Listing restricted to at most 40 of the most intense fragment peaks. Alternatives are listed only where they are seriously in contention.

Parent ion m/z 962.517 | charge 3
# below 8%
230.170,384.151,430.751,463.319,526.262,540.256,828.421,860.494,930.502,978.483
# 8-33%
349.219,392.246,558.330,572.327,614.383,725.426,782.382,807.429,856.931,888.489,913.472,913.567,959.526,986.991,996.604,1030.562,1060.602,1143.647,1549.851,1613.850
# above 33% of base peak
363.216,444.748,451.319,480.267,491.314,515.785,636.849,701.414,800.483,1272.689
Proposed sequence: [TMTpro]-SVPHYAAIEPDGNGLM[Oxidation]IVSYK[TMTpro] [99%]
Modifications: a TMTpro tag on the N-terminus, oxidation on M16 and a TMTpro tag on K21
Calculated mass: 2884.5290 Da
Share of listed intensity explained: 94%
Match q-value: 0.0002
From protein: NudC domain-containing protein 1 (NUDCD1, Q96RS6)
Species: Homo sapiens
Precursor neutral mass: 2884.529 Da
Interpreted peaks: b4(2+) 363.22, internal-PDGN 384.15, b1 392.25, b5(2+) 444.75, y1 451.32, a2 463.32, b6(2+) 480.27, b2 491.31, b7(2+) 515.79, internal-PHYAA 540.26, b8(2+) 572.33, y2 614.38, b9(2+) 636.85, y3 701.41, b4 725.43, y4 800.48, y12(2+) 807.43, b13(2+) 828.42, b14(2+) 856.93, a5 860.49, b5 888.49, b15(2+) 913.47, y5 913.57, b6 959.53, b16-NH3(2+) 978.48, b16(2+) 986.99, y6-CH4SO 996.60, b7 1030.56, y6 1060.60, b8 1143.65, b9 1272.69, y12-CH4SO 1549.85, y12 1613.85

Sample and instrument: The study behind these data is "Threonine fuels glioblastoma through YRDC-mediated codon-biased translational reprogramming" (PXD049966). In terms of species, the sample is from Homo sapiens. Sample details: strain: GSC456; material: glioblastoma stem cells; health: glioblastoma; fraction: 04. Digest: trypsin. Recorded with HCD fragmentation (instrument: Orbitrap Fusion Lumos).